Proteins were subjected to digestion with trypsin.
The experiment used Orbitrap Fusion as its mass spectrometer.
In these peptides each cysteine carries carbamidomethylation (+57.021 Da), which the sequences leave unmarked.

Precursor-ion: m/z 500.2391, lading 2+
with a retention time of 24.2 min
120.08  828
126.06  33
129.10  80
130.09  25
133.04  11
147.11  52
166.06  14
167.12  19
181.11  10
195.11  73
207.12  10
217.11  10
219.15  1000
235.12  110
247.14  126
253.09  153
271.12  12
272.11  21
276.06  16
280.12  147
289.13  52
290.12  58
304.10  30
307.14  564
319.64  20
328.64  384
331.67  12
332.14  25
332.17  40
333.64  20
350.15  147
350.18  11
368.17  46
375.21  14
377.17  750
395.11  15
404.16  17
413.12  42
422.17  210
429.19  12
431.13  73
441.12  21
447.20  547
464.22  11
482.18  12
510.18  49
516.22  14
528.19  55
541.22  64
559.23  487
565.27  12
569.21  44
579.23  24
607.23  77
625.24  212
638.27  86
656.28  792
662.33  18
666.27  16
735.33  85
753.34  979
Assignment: FVPPHDCK
P(correct): 0.99
Chemical formula: C45H66N12O12S; Precursor mass error: -0.7 ppm; Backbone bonds with an ion: 6 of 7; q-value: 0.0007; Source protein: Kinesin-like protein KIF1C (KIF1C, O43896); Taxon: Homo sapiens; Precursor neutral mass: 998.464 Da; Order not fixed by the main ion series: F1-V2
Annotation: 120.08 (immonium F) | 129.10 (y1-H2O) | 130.09 (y1-NH3) | 133.04 (immonium C(cam)) | 147.11 (y1) | 167.12 (internal PP-CO) | 195.11 (internal PP) | 207.12 (internal PH-CO) | 219.15 (a2) | 235.12 (internal PH) | 247.14 (b2) | 253.09 (internal HD) | 276.06 (internal DC) | 280.12 (y4++) | 289.13 (y2-H2O) | 290.12 (y2-NH3) | 307.14 (y2) | 319.64 (y5-H2O++) | 328.64 (y5++) | 332.17 (internal PPH) | 350.15 (internal PHD) | 368.17 (y6-H2O++) | 377.17 (y6++) | 404.16 (y3-H2O) | 413.12 (internal HDC) | 422.17 (y3) | 447.20 (internal PPHD) | 510.18 (internal PHDC) | 541.22 (y4-H2O) | 559.23 (y4) | 607.23 (internal PPHDC) | 638.27 (y5-H2O) | 656.28 (y5) | 735.33 (y6-H2O) | 753.34 (y6)